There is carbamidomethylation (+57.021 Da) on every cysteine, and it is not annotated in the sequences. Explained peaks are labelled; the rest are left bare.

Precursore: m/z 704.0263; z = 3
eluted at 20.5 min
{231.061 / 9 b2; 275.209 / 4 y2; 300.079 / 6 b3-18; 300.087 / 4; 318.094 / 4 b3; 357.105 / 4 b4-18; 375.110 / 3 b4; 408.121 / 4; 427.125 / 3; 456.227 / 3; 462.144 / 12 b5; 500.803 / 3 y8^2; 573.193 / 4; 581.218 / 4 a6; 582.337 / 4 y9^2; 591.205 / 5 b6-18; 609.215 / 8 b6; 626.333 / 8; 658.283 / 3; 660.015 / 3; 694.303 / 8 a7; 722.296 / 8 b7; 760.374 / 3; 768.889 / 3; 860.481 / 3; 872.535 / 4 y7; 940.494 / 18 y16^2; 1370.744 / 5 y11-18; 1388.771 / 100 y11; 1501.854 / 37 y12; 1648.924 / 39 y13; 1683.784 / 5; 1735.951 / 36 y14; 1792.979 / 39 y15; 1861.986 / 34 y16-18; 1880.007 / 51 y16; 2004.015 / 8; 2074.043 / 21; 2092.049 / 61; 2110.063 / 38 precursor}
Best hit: DDSGSFLPQYQELEIIKK [very high]
Mods: none
Elemental formula: C95H148N22O32
Precursor mass error: -2.8 ppm
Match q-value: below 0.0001
Organism: Akkermansia muciniphila
Order taken from the database: P8-Q9, E12-I16

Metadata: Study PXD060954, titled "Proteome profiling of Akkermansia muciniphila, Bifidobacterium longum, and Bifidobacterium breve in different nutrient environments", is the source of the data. Organism(s): Akkermansia muciniphila ATCC BAA-835. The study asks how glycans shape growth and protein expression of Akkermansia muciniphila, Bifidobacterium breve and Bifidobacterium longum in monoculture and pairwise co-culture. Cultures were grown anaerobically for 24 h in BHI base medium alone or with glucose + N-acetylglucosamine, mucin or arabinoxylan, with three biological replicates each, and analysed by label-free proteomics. The sample: strain: ATCC BAA-835; treatment: monoculture; medium: BHI base medium; material: cell pellet; time: 24 h. The sample was digested using trypsin. The instrument in this experiment was timsTOF Pro.